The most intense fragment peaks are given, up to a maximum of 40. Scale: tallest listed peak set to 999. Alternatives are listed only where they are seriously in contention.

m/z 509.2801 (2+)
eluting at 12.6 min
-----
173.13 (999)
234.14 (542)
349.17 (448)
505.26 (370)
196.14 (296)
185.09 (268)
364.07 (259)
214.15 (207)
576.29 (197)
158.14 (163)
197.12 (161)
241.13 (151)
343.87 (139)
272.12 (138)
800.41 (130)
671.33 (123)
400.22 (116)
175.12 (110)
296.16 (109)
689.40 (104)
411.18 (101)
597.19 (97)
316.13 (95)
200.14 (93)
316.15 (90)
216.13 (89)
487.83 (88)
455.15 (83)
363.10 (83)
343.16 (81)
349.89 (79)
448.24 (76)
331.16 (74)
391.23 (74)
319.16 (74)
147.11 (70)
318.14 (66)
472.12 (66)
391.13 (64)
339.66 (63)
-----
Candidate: TVQLAGVDSK
Confidence in the match: confident
Competing matches: none found
Chemical formula: C43H76N12O16; Precursor error: -4.5 ppm; Bond coverage: 6 of 9; Protein: Vitellogenin-2 (VTG2, P02845); Protein positions: 1771-1780; Organism: Gallus gallus; Order taken from the database: T1-L4
Ion assignments: 147.11 [y1], 234.14 [y2], 349.17 [y3], 448.24 [y4], 505.26 [y5], 576.29 [y6], 216.13 [y2-H2O], 331.16 [y3-H2O], 800.41 [y8-NH3], 400.22 [y8-H2O²⁺], 173.13 [a2], 343.16 [int. AGVD]

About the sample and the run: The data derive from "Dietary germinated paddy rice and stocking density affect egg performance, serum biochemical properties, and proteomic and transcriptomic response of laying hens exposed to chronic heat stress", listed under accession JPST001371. The sample under study is from Gallus gallus. Experimental condition: strain: Hy-line Brown; material: serum; heat stress: chronic cyclic 27-35 °C; method: nanoLC-MS/MS Q-TOF positive mode. The protease here was trypsin.